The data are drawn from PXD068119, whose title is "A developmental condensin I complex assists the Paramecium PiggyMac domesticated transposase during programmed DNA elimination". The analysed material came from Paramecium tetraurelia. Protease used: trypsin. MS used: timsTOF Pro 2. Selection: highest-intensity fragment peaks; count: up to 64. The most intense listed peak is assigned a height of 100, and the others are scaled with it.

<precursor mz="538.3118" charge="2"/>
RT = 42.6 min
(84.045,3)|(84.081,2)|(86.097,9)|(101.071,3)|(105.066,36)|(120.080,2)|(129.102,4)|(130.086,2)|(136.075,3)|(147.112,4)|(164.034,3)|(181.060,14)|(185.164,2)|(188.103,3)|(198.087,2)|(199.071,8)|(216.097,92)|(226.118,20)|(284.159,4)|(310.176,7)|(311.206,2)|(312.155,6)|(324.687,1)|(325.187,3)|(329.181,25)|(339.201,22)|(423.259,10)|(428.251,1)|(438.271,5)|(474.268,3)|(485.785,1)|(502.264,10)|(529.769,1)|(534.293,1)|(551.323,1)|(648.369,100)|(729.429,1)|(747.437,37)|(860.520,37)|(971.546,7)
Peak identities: {"y1+": 147.112, "y2+": 310.176, "y3+": 423.259, "y5+": 648.369, "y5++": 324.687, "y6+": 747.437, "y7+": 860.520, "b2+": 216.097, "b3+": 329.181, "b4+": 428.251, "y1-H2O+": 129.102, "y1-NH3+": 130.086, "y4-NH3+": 534.293, "y8-NH3+": 971.546, "b2-H2O+": 198.087, "b2-NH3+": 199.071, "b3-NH3+": 312.155, "a2+": 188.103, "int. PQ": 226.118, "int. VPQ": 325.187, "int. PQI": 339.201, "int. QIVP": 438.271, "int. PQIY": 502.264, "immonium Q-NH3": 84.045, "immonium K-NH3": 84.081, "immonium L/I": 86.097, "immonium Q": 101.071, "immonium Y": 136.075}
Putative IDs:
1. SQIVPQIYK 0.99
Chemical formula: C50H82N12O14
Monoisotopic mass: 1074.6073 Da
Precursor error: +1.6 ppm
Explained intensity: 86%
Backbone bonds with an ion: 6 of 8
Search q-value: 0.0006
Taxon: Paramecium tetraurelia
Residues the ladder does not order: S1-Q2, P5-Q6